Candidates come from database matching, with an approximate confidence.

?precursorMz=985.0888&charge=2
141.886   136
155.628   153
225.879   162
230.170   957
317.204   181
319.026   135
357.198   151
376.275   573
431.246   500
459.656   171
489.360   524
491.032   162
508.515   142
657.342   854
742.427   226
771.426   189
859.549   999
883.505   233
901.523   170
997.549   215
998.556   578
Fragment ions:
230.170,intact tag
317.204,b(1)
376.275,y(1)
431.246,b(2)
489.360,y(2)
657.342,b(4)
859.549,y(6)
883.505,b(6)
997.549,b(7)
Potential peptides:
  [+229.1629]-SNPELLNLPSSVIK[+229.1629] (confidence 99%)
Modifications: a TMT 6/10/11-plex tag on the N-terminus and a TMT 6/10/11-plex tag on K14; Explained intensity: 68%; Cleavages seen: 8 of 13; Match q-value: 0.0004; From protein: Serine/threonine-protein kinase Nek2 (NEK2, P51955); Protein's organism: Homo sapiens; Neutral mass: 1968.163 Da; Cleavage: one end was not made by the enzyme

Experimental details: The material is from Homo sapiens. Protease for the digest: trypsin.